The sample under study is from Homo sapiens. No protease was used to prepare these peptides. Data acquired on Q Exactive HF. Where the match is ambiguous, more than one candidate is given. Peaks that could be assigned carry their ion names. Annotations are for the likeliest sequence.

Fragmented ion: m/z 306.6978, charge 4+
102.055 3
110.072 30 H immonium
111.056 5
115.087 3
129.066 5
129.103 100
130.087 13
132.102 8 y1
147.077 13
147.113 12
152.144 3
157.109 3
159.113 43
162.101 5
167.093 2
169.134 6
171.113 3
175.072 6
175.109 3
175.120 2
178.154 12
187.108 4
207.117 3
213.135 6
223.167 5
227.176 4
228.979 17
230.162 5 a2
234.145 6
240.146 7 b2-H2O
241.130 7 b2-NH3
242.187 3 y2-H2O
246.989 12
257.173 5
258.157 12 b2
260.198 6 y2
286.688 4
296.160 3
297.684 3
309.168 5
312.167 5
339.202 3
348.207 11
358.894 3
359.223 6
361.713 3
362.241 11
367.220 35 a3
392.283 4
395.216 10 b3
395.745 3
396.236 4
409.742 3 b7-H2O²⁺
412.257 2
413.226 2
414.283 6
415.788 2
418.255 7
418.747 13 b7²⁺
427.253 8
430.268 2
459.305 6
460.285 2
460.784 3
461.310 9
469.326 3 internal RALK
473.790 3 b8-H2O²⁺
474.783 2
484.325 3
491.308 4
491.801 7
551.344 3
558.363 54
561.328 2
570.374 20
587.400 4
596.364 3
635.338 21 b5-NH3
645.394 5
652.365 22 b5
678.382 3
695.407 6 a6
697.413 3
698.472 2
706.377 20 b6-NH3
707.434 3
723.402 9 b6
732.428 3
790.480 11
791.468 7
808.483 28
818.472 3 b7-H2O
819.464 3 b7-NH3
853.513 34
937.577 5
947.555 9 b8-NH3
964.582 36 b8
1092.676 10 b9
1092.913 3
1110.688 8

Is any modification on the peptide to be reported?
Negative.

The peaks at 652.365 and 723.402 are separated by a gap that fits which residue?
Subtraction gives 71.037, which matches the residue mass of alanine (A) (71.037).

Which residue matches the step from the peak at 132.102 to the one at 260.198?
The match is lysine (K): gap 128.096, residue mass 128.095.

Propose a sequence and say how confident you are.
RTHTRALKKL
Est. probability: 0.99
Lower-ranked matches: nothing close

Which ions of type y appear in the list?
y1 and y2.

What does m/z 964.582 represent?
At m/z 964.582: b8, corresponding to the first 8 residues (RTHTRALK), charge 1+.